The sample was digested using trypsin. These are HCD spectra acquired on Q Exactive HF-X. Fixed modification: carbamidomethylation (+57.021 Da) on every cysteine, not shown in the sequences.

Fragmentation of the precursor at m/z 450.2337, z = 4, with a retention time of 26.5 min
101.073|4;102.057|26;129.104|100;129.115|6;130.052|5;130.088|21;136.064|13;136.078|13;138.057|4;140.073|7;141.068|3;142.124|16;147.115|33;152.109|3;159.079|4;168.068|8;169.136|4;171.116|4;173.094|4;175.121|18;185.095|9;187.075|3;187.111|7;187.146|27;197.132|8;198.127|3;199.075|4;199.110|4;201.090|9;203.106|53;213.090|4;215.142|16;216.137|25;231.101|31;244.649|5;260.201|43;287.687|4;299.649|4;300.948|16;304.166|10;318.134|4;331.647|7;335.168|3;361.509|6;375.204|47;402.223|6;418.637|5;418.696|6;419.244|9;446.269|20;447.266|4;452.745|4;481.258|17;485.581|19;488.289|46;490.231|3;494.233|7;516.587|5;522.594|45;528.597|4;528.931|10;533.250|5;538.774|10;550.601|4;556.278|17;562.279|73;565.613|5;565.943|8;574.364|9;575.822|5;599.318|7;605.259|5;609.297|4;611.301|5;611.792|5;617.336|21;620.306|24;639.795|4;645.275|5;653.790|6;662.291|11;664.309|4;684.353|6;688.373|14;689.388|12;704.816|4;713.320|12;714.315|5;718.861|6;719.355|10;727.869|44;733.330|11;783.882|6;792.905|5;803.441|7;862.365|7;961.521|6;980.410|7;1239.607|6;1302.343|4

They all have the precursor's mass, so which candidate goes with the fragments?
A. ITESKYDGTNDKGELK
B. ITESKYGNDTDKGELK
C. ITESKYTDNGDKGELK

The peptide is ITESKYDGTNDKGELK (A). The counts of b and y ions that match are 19 for A, 15 for B and 15 for C.

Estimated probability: 99%
Explained peaks:
147.115 → y1
260.201 → y2
446.269 → y4
574.364 → y5
287.687 → y5(2+)
689.388 → y6
803.441 → y7
402.223 → y7(2+)
452.745 → y8(2+)
961.521 → y9
481.258 → y9(2+)
538.774 → y10(2+)
1239.607 → y11
620.306 → y11(2+)
684.353 → y12(2+)
727.869 → y13(2+)
485.581 → y13(3+)
528.597 → y14(3+)
562.279 → y15(3+)
215.142 → b2
129.104 → y1-18
130.088 → y1-17
611.301 → y11-18(2+)
611.792 → y11-17(2+)
718.861 → y13-18(2+)
719.355 → y13-17(2+)
783.882 → y14-17(2+)
197.132 → b2-18
187.146 → a2
318.134 → internal-TES
494.233 → internal-SKYD
102.057 → imm(E)
136.078 → imm(Y)